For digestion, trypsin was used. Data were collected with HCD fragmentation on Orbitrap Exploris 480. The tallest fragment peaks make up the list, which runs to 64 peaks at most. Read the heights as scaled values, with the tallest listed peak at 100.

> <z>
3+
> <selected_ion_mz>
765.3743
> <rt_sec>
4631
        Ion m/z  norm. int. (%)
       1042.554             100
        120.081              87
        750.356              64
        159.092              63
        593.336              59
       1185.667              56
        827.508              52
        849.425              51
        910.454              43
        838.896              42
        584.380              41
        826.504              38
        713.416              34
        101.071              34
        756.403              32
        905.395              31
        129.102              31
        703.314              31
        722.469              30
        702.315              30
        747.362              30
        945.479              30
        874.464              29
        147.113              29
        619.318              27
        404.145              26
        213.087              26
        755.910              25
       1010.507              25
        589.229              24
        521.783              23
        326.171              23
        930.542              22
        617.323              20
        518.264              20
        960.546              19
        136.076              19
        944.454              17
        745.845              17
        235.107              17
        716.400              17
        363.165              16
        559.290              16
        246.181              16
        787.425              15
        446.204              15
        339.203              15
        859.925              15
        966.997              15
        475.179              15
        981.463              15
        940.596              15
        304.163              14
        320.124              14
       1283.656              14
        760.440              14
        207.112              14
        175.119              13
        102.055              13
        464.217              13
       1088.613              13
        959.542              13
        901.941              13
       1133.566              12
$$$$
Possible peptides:
1. AYQTIGGSC(cam)QWPASAVVENAGK [probable, 90%]
Modifications: carbamidomethylation on C9 | Molecular formula: C99H152N28O33S | Calculated monoisotopic mass: 2293.0797 Da | Error: +9.3 ppm | Share of listed intensity explained: 33% | Backbone bonds with an ion: 10 of 21 | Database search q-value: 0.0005
Ions assigned: 101.071 imm Q, 102.055 imm E, 129.102 y1-H2O, 136.076 imm Y, 147.113 y1, 159.092 imm W, 207.112 a2, 235.107 b2, 363.165 b3, 446.204 b4-H2O, 464.217 b4, 475.179 int C(cam)QW, 518.264 y5, 521.783 y11 2+, 559.290 b5-H2O, 617.323 y6, 716.400 y7, 750.356 y14-NH3 2+, 787.425 y8, 874.464 y9, 1042.554 y11
Further peaks fit a co-eluting peptide: ETLPSAGIISYLHK (2+), giving 760.440 y6, 930.542 y8, 1088.613 y10, 1185.667 y11